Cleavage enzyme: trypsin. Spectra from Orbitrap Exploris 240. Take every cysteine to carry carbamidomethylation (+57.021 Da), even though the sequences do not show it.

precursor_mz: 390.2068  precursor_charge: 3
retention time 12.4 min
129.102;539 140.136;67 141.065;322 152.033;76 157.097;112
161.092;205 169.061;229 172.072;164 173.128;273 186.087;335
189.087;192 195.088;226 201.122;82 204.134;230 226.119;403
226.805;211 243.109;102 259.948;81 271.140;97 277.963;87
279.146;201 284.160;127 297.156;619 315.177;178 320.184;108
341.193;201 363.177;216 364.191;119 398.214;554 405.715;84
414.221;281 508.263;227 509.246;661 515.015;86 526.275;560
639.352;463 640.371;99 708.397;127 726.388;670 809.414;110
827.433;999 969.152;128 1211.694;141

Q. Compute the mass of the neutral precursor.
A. Take the m/z, subtract 1.00728, multiply what remains by 3, and you get 1167.599 Da.

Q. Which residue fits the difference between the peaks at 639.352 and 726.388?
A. Difference 87.036, in line with serine (S) (residue mass 87.032).

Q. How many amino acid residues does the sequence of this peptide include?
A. 12 residues.

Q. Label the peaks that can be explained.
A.
  204.134 y2
  341.193 y3
  398.214 y4
  526.275 y5
  639.352 y6
  320.184 y6²⁺
  726.388 y7
  827.433 y8
  414.221 y8²⁺
  186.087 b2
  243.109 b3
  129.102 y1-H2O
  509.246 y5-NH3
  169.061 b2-NH3
  157.097 internal GV
  161.092 internal TS-CO
  172.072 internal NG
  173.128 internal VT-CO
  189.087 internal TS
  195.088 internal GH
  201.122 internal VT
  271.140 internal NGV

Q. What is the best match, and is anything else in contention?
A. ANGVTSLQGHGK
Probability: 99%

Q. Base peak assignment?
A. The annotation at m/z 827.433 is y8, which stands for the last 8 residues (TSLQGHGK), charge 1+.

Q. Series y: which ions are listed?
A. y2, y3, y4, y5, y6, y7 and y8.

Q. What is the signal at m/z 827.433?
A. The m/z 827.433 peak is y8, meaning the last 8 residues (TSLQGHGK), charge 1+.